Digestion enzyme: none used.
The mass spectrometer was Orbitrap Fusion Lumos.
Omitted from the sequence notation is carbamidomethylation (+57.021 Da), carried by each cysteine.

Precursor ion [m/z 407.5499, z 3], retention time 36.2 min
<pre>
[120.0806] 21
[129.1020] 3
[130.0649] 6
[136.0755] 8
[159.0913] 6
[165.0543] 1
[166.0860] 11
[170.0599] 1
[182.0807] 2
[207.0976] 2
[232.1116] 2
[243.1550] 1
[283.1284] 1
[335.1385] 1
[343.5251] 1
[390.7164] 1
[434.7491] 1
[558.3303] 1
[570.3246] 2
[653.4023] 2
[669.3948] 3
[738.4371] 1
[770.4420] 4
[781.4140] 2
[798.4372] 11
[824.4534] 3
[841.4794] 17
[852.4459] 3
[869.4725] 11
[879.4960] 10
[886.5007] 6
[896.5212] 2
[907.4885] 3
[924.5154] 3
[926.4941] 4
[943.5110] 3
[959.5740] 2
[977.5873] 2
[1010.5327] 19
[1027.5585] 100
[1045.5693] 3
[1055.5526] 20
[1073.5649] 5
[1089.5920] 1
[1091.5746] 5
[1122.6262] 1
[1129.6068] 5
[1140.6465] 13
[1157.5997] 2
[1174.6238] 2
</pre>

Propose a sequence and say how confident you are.
MPRRKEAWF - secure, 99%

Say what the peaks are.
166.09 is y1; 1089.59 is y8; 669.39 is b5; 798.44 is b6; 869.47 is b7; 1055.55 is b8; 781.41 is b6-NH3; 390.72 is b6-H2O²⁺; 852.45 is b7-NH3; 770.44 is a6; 841.48 is a7; 1027.56 is a8; 738.44 is int(PRRKEA); 120.08 is imm(F); 159.09 is imm(W)